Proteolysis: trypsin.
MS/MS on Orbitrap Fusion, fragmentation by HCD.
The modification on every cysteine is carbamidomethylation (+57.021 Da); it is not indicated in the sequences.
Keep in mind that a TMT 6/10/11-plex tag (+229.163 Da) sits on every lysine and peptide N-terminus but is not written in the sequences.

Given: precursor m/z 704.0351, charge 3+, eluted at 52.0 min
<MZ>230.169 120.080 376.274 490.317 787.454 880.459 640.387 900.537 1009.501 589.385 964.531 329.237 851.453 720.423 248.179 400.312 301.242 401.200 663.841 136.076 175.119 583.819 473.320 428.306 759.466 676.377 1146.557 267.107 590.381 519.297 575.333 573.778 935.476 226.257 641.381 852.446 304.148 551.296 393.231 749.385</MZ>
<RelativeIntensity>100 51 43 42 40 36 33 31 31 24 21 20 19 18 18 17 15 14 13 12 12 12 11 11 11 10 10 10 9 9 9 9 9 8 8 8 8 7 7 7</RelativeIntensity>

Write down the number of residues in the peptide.
A total of 13 residues.

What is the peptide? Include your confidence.
1. VVM[Oxidation]EFLHECMVNK	0.99

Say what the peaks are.
230.17 cleaved tag, 120.08 immonium F, 376.27 y1, 490.32 y2, 787.45 b5-CH4SO, 880.46 y5, 640.39 b4-CH4SO, 900.54 b6-CH4SO, 1009.50 y6, 589.39 y3, 964.53 b6, 329.24 b1, 851.45 b5, 720.42 y4, 400.31 a2, 301.24 a1, 428.31 b2, 1146.56 y7, 267.11 internal HE, 575.33 b3, 573.78 y7 2+, 551.30 b7 2+

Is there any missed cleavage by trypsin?
There are none.

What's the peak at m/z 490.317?
The peak at m/z 490.317 belongs to y2, i.e. the last 2 residues (NK), charge 1+.